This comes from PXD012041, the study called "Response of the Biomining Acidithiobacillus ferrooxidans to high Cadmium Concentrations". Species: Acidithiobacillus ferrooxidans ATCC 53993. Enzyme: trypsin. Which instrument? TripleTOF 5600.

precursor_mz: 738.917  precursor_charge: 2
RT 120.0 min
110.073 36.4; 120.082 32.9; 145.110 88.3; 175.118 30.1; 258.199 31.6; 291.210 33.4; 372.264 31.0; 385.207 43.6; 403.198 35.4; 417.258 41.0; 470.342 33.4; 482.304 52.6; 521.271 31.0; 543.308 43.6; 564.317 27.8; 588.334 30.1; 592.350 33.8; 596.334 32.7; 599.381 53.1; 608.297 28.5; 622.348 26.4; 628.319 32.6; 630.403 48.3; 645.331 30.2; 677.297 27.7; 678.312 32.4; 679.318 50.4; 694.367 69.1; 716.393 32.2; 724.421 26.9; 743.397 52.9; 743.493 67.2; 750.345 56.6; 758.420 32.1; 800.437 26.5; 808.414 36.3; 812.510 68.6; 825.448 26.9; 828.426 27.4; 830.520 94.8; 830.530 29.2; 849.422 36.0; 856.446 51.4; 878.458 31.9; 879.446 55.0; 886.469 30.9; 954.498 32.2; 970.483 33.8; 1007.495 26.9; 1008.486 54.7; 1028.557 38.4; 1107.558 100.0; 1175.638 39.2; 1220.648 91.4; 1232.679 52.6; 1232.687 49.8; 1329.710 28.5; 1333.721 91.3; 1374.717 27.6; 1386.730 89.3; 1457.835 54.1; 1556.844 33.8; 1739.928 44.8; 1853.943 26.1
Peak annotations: 175.118: y1 | 878.458: y7 | 1007.495: y8 | 470.342: b3 | 599.381: b4 | 677.297: y5-NH3 | 145.110: tag ion
Match: [iTRAQ4plex]-ILVEALPYMQR
Match probability: 90%
Modified residues: an iTRAQ 4-plex tag on the N-terminus | Calculated monoisotopic mass: 1475.8292 Da | Share of listed intensity explained: 10% | Backbone bonds with an ion: 3 of 10 | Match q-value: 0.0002 | From protein: Acetylglutamate kinase (argB, A0A2W1K6R7) | Location: 15-25 | Species: Acidithiobacillus ferrooxidans